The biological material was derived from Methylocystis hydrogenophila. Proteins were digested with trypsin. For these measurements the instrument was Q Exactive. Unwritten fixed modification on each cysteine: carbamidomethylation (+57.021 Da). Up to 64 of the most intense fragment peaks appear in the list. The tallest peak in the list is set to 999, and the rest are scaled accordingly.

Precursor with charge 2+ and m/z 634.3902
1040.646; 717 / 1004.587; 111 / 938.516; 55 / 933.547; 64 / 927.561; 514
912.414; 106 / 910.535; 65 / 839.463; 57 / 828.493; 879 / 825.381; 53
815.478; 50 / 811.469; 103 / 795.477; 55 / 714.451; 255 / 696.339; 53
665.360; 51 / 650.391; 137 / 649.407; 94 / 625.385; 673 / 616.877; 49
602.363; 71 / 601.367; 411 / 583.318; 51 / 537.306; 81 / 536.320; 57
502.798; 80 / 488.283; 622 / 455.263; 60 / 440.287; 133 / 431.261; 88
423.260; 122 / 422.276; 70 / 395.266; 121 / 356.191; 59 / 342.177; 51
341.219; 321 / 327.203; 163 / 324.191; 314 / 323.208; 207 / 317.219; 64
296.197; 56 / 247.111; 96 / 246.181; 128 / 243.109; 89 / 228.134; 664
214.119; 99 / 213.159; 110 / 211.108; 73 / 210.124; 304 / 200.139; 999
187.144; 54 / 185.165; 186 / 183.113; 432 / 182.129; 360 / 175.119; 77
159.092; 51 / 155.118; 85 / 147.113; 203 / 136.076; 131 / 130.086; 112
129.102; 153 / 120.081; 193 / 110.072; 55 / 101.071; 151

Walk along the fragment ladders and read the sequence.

The neutral mass is 1266.766 Da for the 2+ precursor at m/z 634.3902.

y ladder, read from the C-terminal end, beginning with water plus a proton (19.018):
y1 147.113: +128.095 = K
y2 246.181: +99.068 = V
y3 317.219: +71.038 = A
y4 431.261: +114.042 = N
y5 488.283: +57.022 = G
y6 601.367: +113.084 = L/I
y7 714.451: +113.084 = L/I
y8 828.493: +114.042 = N
y9 927.561: +99.068 = V
y10 1040.646: +113.085 = L/I
Spacing between the final y ion and MH+: 227.13 = a gap, perhaps A + R, or L/I + N, or Q + V

The b ladder begins at 1.007 (a proton) and is read from the N-terminus:
b2 228.134: +227.127 = a gap, perhaps A + R, or L/I + N, or Q + V
b3 341.219: +113.085 = L/I
b4 440.287: +99.068 = V

The steps fix {227.127}LVNLLGNAVK, where a mass stands for residues that they leave open. L is written for L/I.

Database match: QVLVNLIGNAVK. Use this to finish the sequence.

227.127: QV, 227.127 by calculation
Its calculated mass is 1266.766 Da, and the precursor gives 1266.766.

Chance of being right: 0.99
Annotation: 200.139 = a2, 828.493 = y8, 1040.646 = y10, 625.385 = prec-H2O(2+), 228.134 = b2, 488.283 = y5, 927.561 = y9, 601.367 = y6, 341.219 = b3, 324.191 = b3-NH3, 210.124 = b2-H2O, 714.451 = y7, 323.208 = b3-H2O, 147.113 = y1, 185.165 = int VL-CO, 327.203 = int LVN, 129.102 = y1-H2O, 101.071 = a1, 650.391 = b6-NH3, 440.287 = b4, 246.181 = y2, 423.260 = b4-NH3, 130.086 = y1-NH3, 1004.587 = b10-H2O, 213.159 = int VL, 811.469 = y8-NH3, 214.119 = int VN, 649.407 = b6-H2O, 243.109 = int GNA, 431.261 = y4, 537.306 = b5-NH3, 211.108 = b2-NH3, 422.276 = b4-H2O, 910.535 = y9-NH3, 933.547 = b9-H2O, 317.219 = y3, 356.191 = int IGNA, 536.320 = b5-H2O, 342.177 = int GNAV